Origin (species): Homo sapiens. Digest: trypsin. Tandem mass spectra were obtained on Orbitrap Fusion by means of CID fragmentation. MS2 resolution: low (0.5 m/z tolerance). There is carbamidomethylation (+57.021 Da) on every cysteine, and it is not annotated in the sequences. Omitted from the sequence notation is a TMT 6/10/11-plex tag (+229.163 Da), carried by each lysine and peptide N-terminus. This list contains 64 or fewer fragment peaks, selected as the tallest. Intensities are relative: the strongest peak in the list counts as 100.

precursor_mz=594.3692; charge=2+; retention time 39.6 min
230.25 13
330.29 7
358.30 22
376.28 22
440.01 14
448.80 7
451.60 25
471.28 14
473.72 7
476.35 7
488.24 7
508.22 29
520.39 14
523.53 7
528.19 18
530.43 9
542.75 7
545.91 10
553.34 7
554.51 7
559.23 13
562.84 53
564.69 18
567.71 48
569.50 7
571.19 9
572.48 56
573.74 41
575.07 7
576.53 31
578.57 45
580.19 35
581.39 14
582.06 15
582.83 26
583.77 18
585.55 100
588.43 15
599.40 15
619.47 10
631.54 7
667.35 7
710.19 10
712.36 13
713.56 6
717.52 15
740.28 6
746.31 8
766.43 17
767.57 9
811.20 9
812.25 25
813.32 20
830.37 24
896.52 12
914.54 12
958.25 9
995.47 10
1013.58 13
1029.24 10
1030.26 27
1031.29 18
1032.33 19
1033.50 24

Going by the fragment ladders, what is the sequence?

Precursor m/z = 594.3692, charge = 2+, neutral mass = 1186.724 Da.

y ladder from the C-terminus, baseline water + proton = 19.018:
y? 476.35: +457.33 = an unread stretch
y? 717.52: +241.17 = a gap, perhaps L/I + Q
y? 830.37: +112.85 = L/I
Between the last y ion and the whole peptide (MH+): 357.36 = Q with the terminal +229.16

b ladder, read from the N-terminal end, beginning with a proton (1.007):
b1 358.30: +357.29 = Q with the terminal +229.16
b2 471.28: +112.98 = L/I
b3 599.40: +128.12 = Q
b4 712.36: +112.96 = L/I
b6 914.54: +202.18 = a gap, perhaps A + M, or D + S, or T + T
b7 1013.58: +99.04 = V
Subtract the last b ion from the whole peptide (MH+, less water): 156.14 = R

That gives QLQL<gap 202.18>VR; these steps do not settle the rest. Leu and Ile weigh the same, so both are written L.

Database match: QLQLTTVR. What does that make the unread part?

TT weighs 202.095, for the gap of 202.18.
The peptide's calculated mass is 1186.724 Da.

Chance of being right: 0.99
Assigned peaks: parent-H2O^2 585.55; y7 830.37; b1 358.30; b3 599.40; y6 717.52; b2 471.28; b4 712.36; b7 1013.58; b6-H2O 896.52; b6 914.54; b7-H2O 995.47; a3 or y5-H2O 571.19; a1 330.29; y4 476.35; b4 isotope 713.56